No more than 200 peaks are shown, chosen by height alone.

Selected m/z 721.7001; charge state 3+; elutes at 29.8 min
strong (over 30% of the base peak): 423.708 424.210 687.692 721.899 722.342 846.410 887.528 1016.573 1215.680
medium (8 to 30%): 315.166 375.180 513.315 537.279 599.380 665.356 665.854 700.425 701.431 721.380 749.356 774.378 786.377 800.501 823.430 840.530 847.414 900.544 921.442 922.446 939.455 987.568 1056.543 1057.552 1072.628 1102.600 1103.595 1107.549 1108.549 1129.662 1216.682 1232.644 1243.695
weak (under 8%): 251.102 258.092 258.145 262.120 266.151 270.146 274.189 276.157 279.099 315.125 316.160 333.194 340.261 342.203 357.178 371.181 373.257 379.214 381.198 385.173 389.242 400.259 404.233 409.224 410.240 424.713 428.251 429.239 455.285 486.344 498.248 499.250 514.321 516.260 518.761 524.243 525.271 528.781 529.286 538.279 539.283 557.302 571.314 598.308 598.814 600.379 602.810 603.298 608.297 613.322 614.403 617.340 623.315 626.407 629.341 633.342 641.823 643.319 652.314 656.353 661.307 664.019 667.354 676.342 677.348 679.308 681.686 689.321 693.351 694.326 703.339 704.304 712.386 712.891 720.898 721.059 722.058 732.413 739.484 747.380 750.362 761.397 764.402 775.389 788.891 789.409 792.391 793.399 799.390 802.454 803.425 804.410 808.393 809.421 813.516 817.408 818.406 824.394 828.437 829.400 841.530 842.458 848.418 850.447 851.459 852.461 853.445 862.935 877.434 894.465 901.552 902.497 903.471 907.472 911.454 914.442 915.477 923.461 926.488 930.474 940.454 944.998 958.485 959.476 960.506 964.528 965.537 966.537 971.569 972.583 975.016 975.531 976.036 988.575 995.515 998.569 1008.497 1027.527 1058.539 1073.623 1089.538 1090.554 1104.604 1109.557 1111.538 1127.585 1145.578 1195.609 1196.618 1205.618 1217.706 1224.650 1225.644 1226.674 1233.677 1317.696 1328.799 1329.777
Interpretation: AGTGTQYLFPAPLPPDQYAR - 99%
Modified residues: none | Elemental formula: C100H147N25O29 | Mass error: -0.5 ppm | Intensity explained: 34% | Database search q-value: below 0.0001
Peaks accounted for:
| m/z | ion |
|---|---|
| 423.708 | y7 2+ |
| 846.410 | y7 |
| 424.210 | y7 2+ M+1 |
| 847.414 | y7 M+1 |
| 1056.543 | y9 |
| 749.356 | y6 |
| 1107.549 | b11 |
| 939.455 | b9 |
| 921.442 | b9-H2O |
| 1108.549 | b11 M+1 |
| 1057.552 | y9 M+1 |
| 774.378 | b8-H2O |
| 375.180 | y6 2+ |
| 922.446 | b9-H2O M+1 |
| 537.279 | y4 |
| 750.362 | y6 M+1 |
| 848.418 | y7 M+2 |
| 792.391 | b8 |
| 940.454 | b9 M+1 |
| 1089.538 | b11-H2O |
| 959.476 | y8 |
| 424.713 | y7 2+ M+2 |
| 528.781 | y9 2+ |
| 1224.650 | y11 |
| 529.286 | y9 2+ M+1 |
| 829.400 | y7-NH3 |
| 661.307 | b7-H2O |
| 1127.585 | y10 |
| 793.399 | b8 M+1 |
| 1317.696 | b13 |
| 652.314 | y5 |
| 409.224 | y3 |
| 1225.644 | y11 M+1 |
| 1109.557 | b11 M+2 |
| 930.474 | y16-NH3 2+ |
| 958.485 | y17-H2O 2+ |
| 538.279 | y4 M+1 |
| 266.151 | PAP internal |
| 679.308 | b7 |
Apparently also in the isolation window: SINLESVSQIVVR (2+), giving y2 274.189, b3 315.166, y3 373.257, b4 428.251, y4 486.344, y5 614.403, y6 701.431, y7 800.501, y8 887.528, y9 1016.573, y10 1129.662, y11 1243.695

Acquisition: Taxon: Myxococcus xanthus. Sample conditions: material: cells; treatment: biotin 100 µM and cephalexin 35 µg/ml; time: 4 h; medium: 1% CTT liquid medium; extract: streptavidin enrichment of biotinylated proteins, on-bead tryptic digest. Proteolytic enzyme: trypsin. Acquisition details: instrument Orbitrap Exploris 480, fragmentation HCD.